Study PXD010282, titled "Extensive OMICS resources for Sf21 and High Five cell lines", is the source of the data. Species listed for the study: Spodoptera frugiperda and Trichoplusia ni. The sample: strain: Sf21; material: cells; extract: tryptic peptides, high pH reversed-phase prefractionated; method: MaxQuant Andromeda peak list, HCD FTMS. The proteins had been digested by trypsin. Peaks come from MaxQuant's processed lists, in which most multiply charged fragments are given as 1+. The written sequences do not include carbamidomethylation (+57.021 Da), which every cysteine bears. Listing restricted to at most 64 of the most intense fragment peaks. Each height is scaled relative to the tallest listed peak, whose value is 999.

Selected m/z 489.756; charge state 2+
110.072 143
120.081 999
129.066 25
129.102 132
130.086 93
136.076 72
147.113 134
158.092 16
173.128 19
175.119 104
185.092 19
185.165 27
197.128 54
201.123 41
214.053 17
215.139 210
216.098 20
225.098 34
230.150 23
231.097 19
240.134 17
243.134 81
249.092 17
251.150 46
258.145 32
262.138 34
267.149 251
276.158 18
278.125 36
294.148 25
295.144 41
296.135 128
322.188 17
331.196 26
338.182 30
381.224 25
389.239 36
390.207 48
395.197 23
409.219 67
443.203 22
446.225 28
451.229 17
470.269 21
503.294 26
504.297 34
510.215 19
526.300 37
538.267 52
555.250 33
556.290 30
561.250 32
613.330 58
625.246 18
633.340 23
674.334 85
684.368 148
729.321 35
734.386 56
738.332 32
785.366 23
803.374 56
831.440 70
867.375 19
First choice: FFASHLEK
P(correct): 99%
PTMs: none | Matched intensity: 68% | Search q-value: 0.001 | Measured neutral mass: 977.497 Da
Fragment matches: 120.081 is F immonium; 267.149 is a2; 215.139 is LE-CO internal; 684.368 is y6; 110.072 is H immonium; 147.113 is y1; 129.102 is y1-H2O; 296.135 is ASH internal; 130.086 is y1-NH3; 243.134 is LE internal; 831.440 is y7; 409.219 is ASHL internal; 613.330 is y5; 251.150 is HL internal; 295.144 is b2; 526.300 is y4; 278.125 is ASH-H2O internal; 389.239 is y3; 225.098 is SH internal; 258.145 is y2-H2O; 338.182 is SHL internal; 443.203 is FASH internal; 276.158 is y2